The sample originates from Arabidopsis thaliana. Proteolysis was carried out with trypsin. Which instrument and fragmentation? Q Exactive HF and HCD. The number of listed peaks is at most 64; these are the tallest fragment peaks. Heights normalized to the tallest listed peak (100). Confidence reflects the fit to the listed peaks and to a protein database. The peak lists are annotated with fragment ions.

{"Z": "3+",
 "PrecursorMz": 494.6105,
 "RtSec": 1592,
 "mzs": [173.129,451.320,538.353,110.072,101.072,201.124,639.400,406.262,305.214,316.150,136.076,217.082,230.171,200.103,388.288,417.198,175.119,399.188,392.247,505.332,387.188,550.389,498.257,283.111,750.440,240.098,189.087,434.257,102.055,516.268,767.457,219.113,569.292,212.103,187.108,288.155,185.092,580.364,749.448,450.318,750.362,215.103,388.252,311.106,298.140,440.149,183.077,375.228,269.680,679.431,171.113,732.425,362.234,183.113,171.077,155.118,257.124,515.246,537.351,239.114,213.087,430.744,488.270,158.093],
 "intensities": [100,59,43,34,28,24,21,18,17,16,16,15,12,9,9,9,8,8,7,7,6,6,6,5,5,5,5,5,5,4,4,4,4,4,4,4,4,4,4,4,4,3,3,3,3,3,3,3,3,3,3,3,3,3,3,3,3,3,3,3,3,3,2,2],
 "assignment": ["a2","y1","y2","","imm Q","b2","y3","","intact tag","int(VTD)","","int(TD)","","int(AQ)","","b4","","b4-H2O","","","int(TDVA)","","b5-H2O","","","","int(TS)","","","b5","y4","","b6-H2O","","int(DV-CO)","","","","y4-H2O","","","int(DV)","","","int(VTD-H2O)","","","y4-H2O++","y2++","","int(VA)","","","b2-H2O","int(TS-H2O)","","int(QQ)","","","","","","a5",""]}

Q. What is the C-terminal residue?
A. K (lysine).

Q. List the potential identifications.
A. TVTDVAQQTSK(tmtpro) 95%

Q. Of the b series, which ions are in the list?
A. b2, b4 and b5.

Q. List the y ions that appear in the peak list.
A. y1, y2, y3 and y4.